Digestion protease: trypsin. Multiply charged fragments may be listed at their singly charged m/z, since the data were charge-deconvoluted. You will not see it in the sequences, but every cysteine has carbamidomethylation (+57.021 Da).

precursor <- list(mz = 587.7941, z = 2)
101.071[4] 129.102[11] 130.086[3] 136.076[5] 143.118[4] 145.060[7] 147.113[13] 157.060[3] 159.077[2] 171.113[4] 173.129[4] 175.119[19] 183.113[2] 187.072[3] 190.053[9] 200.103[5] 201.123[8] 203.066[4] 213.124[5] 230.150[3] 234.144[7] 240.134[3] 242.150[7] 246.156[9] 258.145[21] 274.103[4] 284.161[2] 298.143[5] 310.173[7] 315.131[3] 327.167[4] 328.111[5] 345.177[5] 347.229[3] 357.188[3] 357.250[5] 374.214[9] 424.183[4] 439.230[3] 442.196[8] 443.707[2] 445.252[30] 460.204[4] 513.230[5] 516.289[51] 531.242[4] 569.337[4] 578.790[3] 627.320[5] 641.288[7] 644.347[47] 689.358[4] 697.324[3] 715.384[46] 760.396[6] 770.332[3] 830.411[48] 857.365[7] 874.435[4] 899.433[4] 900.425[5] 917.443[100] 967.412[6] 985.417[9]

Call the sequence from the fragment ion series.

Given a precursor m/z of 587.7941 and a charge of 2+, the neutral mass equals 1173.574 Da.

y series, C-terminal residue first, counted from water plus a proton (19.018):
y1 175.119: +156.101 = R
y2 246.156: +71.037 = A
y3 374.214: +128.058 = Q
y4 445.252: +71.038 = A
y5 516.289: +71.037 = A
y6 644.347: +128.058 = Q
y7 715.384: +71.037 = A
y8 830.411: +115.027 = D
y9 917.443: +87.032 = S
Remainder from the last y ion to MH+: 257.14 = a mass that would fit E + K, or R + T

b ions, from the N-terminus, starting at a proton (1.007):
b2 145.060: +144.053 = a mass that would fit G + S
b3 258.145: +113.085 = L/I
b4 345.177: +87.032 = S
b5 460.204: +115.027 = D
b6 531.242: +71.038 = A

So far the sequence reads (144.053 Da)LSDAQAAQAR, with masses in place of the unread parts. Read L as L or I.

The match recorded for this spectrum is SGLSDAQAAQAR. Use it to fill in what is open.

144.053 = SG (calculated 144.053)
The peptide's calculated mass is 1173.574 Da.

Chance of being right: 99%
Identified fragments:
immonium Q 101.071
int(GL-CO) 143.118
b_2 145.060
int(DA-CO) 159.077
int(GL) 171.113
int(LS-CO) 173.129
y_1 175.119
int(LS-H2O) 183.113
int(DA) 187.072
int(AQ) 200.103
int(LS) 201.123
int(SD) 203.066
a_3 230.150
b_3-H2O 240.134
y_2 246.156
b_3 258.145
int(SDA) 274.103
int(DAQ) 315.131
b_4-H2O 327.167
b_4 345.177
y_3-NH3 357.188
y_3 374.214
b_5-H2O 442.196
y_4 445.252
b_5 460.204
b_6-H2O 513.230
y_5 516.289
b_6 531.242
prec-H2O(2+) 578.790
y_6-NH3 627.320
b_7-H2O 641.288
y_6 644.347
y_7 715.384
y_8 830.411
y_9-H2O 899.433
y_9-NH3 900.425
y_9 917.443